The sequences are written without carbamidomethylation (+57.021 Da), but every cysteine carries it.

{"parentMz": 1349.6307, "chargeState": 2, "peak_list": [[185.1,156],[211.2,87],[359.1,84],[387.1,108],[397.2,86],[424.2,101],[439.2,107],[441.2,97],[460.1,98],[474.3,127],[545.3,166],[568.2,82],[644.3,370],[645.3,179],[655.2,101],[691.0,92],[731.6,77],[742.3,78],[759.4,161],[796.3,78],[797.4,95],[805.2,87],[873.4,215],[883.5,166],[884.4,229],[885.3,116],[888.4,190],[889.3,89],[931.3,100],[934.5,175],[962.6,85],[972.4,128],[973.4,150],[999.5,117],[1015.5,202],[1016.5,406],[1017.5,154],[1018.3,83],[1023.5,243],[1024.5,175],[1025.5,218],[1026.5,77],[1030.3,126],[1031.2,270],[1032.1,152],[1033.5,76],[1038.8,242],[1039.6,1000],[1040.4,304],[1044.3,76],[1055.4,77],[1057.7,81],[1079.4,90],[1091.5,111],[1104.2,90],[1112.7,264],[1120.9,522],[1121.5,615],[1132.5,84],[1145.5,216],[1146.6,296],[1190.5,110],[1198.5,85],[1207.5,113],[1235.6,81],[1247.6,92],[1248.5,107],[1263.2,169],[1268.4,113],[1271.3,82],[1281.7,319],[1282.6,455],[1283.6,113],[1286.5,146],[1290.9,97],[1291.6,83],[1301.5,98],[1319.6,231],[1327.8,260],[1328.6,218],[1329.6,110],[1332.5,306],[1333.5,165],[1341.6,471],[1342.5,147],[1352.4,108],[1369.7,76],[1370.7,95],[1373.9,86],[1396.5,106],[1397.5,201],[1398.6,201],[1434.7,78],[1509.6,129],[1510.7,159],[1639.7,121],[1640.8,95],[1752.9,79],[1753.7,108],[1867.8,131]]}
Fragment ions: 185.1 (y1), 387.1 (y3), 441.2 (b5-H2O), 474.3 (y4), 545.3 (y5), 644.3 (y6), 645.3 (y6 isotope), 742.3 (y7-NH3), 759.4 (y7), 888.4 (y8), 889.3 (y8 isotope), 999.5 (y9-NH3), 1016.5 (y9), 1017.5 (y9 isotope), 1120.9 (y19^2+), 1145.5 (y10), 1281.7 (y11), 1396.5 (y12), 1509.6 (y13), 1752.9 (y15)
Top hit: TGQGDYPLNNELDK(+8.01)EQEDVASTTR(+10.01) (confidence 99%)
PTMs: a heavy SILAC label on K14 and a heavy SILAC label on R24 | Matched intensity: 23% | Source protein: E3 UFM1-protein ligase 1 (UFL1, O94874) | Position in protein: 746-769 | Species: Homo sapiens | Stretches of unproven order: T1-D5, Y6-N9, N10-E11

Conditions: Derived from Homo sapiens. The instrument in this experiment was Orbitrap Fusion. Expect fragment mass errors of up to 0.5 m/z.